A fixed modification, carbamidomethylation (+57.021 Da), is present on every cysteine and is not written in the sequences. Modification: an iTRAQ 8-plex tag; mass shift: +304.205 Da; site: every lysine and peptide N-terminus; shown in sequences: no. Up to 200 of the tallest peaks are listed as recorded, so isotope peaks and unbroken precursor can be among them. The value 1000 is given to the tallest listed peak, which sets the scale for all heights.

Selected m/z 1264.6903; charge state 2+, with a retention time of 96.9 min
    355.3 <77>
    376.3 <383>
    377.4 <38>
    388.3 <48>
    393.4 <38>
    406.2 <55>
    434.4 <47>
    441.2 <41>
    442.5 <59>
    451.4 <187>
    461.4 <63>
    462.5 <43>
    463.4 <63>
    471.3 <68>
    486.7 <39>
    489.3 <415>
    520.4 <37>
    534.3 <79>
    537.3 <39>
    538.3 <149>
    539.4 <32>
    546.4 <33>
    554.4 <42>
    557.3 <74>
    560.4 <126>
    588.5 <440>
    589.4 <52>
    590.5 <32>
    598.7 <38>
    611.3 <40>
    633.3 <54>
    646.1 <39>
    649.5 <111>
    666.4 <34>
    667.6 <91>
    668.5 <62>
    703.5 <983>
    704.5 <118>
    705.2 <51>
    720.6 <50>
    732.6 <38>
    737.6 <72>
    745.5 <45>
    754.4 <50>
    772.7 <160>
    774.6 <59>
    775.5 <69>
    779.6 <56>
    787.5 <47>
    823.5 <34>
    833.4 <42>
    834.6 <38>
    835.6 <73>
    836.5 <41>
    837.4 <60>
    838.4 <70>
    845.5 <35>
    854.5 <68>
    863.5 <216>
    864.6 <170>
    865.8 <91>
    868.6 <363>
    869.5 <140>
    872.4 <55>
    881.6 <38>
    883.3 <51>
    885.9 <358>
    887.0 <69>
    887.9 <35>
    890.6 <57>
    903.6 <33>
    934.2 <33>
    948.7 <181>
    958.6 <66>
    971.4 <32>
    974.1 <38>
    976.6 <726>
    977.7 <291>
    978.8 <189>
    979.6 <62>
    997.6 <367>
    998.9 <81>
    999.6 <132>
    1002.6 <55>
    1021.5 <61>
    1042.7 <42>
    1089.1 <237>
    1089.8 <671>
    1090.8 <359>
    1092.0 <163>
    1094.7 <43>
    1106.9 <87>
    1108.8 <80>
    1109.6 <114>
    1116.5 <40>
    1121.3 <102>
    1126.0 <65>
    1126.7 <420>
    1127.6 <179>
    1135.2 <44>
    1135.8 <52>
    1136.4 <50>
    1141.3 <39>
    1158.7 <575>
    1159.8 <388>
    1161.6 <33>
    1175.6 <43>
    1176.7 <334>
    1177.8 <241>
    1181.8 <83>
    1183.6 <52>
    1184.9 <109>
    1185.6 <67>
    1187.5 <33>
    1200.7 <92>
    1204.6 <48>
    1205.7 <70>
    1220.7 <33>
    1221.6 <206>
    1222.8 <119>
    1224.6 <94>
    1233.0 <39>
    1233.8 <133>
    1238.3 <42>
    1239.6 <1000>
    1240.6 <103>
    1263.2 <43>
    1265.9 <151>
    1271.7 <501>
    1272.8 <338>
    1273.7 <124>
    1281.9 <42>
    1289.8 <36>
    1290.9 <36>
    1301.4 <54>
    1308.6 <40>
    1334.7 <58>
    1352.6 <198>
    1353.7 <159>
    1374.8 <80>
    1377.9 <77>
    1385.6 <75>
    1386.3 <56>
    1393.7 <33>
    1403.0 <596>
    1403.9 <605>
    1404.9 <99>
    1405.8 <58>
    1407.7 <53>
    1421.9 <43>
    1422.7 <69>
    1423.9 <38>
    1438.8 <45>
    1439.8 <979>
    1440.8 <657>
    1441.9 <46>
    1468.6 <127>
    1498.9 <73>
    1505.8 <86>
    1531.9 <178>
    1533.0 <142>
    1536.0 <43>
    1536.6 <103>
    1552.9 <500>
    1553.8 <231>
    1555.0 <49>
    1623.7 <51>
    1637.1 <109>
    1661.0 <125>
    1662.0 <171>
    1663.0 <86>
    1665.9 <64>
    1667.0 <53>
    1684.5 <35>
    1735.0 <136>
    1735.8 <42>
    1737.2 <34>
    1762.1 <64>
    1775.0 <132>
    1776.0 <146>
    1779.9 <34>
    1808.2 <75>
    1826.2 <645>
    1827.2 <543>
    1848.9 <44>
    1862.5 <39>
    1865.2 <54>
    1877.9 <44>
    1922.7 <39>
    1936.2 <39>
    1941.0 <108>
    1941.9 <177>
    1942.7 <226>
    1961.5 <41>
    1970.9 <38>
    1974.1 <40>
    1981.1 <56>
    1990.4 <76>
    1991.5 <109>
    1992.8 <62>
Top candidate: AIVDCIISIIEENSESK
Certainty: almost certain
Modifications: only the fixed ones | Formula: C95[13C]14H186N26[15N]2O37S | Calculated mass: 2527.3665 Da | Precursor error: -0.2 ppm | Intensity explained: 65% | Bonds covered: 16 of 16 | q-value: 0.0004 | From protein: Coatomer subunit gamma-1 (Copg1, Q4AEF8) | Protein positions: 416-432
Fragment ions: 376.3 b1; 377.4 b1 iso1; 451.4 y1; 461.4 a2; 471.3 b2-18; 489.3 b2; 520.4 y2-18; 538.3 y2; 539.4 y2 iso1; 560.4 a3; 588.5 b3; 589.4 b3 iso1; 649.5 y3-18; 667.6 y3; 703.5 b4; 704.5 b4 iso1; 754.4 y4; 845.5 b5-18; 863.5 b5; 868.6 y5; 869.5 y5 iso1; 948.7 a6; 958.6 b6-18; 976.6 b6; 977.7 b6 iso1; 997.6 y6; 1089.8 b7; 1090.8 b7 iso1; 1109.6 y7-17; 1126.7 y7; 1127.6 y7 iso1; 1158.7 b8-18; 1159.8 b8-18 iso1; 1176.7 b8; 1177.8 b8 iso1; 1221.6 y8-18; 1222.8 y8-18 iso1; 1239.6 y8; 1240.6 y8 iso1; 1271.7 b9-18; 1272.8 b9-18 iso1; 1289.8 b9; 1290.9 b9 iso1; 1334.7 y9-18; 1352.6 y9; 1353.7 y9 iso1; 1403.0 b10; 1403.9 b10 iso1; 1421.9 y10-18; 1439.8 y10; 1440.8 y10 iso1; 1531.9 b11; 1533.0 b11 iso1; 1552.9 y11; 1553.8 y11 iso1; 1661.0 b12; 1665.9 y12; 1667.0 y12 iso1; 1775.0 b13; 1776.0 b13 iso1; 1826.2 y13; 1827.2 y13 iso1; 1941.0 y14; 1974.1 b15-17

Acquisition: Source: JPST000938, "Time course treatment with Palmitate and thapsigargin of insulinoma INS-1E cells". The sample analysed here came from Rattus rattus. The sample: material: INS-1E insulinoma cells; strain: INS-1E. The sample was digested using trypsin. MS2 spectra: CID, acquired on LTQ Orbitrap Velos. Low-resolution MS/MS; allow 0.5 m/z on fragment masses.